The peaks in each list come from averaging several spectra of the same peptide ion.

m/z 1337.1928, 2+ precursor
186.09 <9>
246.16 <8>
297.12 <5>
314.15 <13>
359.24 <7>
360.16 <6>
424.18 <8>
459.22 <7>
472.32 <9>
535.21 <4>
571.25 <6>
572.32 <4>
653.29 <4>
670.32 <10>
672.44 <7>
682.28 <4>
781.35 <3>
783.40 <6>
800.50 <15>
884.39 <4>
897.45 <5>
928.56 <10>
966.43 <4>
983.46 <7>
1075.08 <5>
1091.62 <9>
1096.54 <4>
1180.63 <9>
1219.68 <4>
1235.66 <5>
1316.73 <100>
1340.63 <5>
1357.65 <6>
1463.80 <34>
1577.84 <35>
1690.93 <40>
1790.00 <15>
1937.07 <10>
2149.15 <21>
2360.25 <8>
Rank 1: GQQPNPDFVLNFPQYQGASILLAR
Probability: 99%
Also possible: -
Modified residues: none
Formula: C122H185N33O35
Backbone bonds with an ion: 17 of 23
From protein: 3-isopropylmalate dehydratase small subunit (leuD, P30126)
Residues whose order the peaks leave open: G1-Q2, P4-N5, P6-D7, G17-A18, S19-I20, A23-R24
Fragment ions:
246.16: y2+
359.24: y3+
472.32: y4+
672.44: y6+
800.50: y8+
928.56: y9+
1091.62: y10+
1219.68: y11+
1316.73: y12+
1463.80: y13+
1577.84: y14+
1690.93: y15+
1790.00: y16+
1937.07: y17+
2149.15: y19+
1075.08: y19++
2360.25: y21+
1180.63: y21++
186.09: b2+
314.15: b3+
884.39: b8+
983.46: b9+
1096.54: b10+
1357.65: b12+
1235.66: y22-H2O++
297.12: b3-NH3+
966.43: b9-NH3+
1340.63: b12-NH3+
360.16: int(PDF)
424.18: int(PNPD)
459.22: int(PDFV)
571.25: int(PNPDF)
670.32: int(PNPDFV)

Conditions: The sample originates from Escherichia coli. Fragmentation: HCD.